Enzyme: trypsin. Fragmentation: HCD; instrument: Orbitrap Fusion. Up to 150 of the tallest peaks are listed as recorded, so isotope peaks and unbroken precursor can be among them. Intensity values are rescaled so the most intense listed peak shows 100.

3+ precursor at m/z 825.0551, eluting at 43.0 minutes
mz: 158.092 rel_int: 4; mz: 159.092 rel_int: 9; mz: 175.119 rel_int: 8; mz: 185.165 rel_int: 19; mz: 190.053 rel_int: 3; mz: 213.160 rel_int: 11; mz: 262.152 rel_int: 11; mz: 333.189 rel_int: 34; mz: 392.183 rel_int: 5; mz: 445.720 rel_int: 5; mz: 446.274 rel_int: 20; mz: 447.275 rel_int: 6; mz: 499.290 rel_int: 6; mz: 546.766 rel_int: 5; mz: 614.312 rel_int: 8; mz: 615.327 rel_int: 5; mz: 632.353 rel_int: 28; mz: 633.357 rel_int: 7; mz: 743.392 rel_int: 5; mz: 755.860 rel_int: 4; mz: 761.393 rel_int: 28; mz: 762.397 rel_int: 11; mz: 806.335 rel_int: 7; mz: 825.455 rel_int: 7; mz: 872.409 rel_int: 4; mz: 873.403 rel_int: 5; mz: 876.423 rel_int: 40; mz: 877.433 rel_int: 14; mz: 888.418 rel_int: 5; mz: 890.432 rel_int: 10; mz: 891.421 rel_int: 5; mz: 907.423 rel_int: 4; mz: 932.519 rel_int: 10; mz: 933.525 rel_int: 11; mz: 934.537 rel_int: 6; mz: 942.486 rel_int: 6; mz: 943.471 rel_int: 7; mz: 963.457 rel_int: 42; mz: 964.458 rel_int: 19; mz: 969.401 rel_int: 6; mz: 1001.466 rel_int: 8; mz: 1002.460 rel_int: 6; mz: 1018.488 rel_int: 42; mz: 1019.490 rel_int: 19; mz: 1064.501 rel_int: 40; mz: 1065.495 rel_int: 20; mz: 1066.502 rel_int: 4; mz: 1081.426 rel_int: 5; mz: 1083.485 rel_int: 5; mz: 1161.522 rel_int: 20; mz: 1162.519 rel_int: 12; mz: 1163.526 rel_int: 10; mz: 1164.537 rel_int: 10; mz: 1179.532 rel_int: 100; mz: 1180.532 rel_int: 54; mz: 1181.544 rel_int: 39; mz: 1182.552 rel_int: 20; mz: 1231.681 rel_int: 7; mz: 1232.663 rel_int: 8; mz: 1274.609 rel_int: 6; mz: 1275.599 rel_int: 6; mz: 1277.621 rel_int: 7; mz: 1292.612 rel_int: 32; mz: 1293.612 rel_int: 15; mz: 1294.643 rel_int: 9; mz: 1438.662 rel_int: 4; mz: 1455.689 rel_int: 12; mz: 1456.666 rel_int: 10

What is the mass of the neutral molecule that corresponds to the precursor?
Computed: 2472.143 Da. Method: (m/z − 1.00728) × 3.

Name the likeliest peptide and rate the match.
IVTNADFEQYLDTSDEWIASR
Confidence: confident

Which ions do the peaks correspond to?
175.119  y1
262.152  y2
333.189  y3
446.274  y4
632.353  y5
876.423  y7
963.457  y8
1064.501  y9
1179.532  y10
1292.612  y11
1455.689  y12
213.160  b2
499.290  b5
614.312  b6
761.393  b7
890.432  b8
1018.488  b9
1294.643  b11
158.092  y1-NH3
615.327  y5-NH3
743.392  y6-H2O
1161.522  y10-H2O
1274.609  y11-H2O
1275.599  y11-NH3
1438.662  y12-NH3
873.403  b8-NH3
1001.466  b9-NH3
1277.621  b11-NH3
185.165  a2
392.183  internal YLD
159.092  immonium W
447.275  y4 iso1
633.357  y5 iso1
762.397  b7 iso1
877.433  y7 iso1
964.458  y8 iso1
1019.490  b9 iso1
1065.495  y9 iso1
1066.502  y9 iso2
1162.519  y10-H2O iso1
1163.526  y10-H2O iso2
1164.537  y10-H2O iso3
1180.532  y10 iso1
1181.544  y10 iso2
1182.552  y10 iso3
1293.612  y11 iso1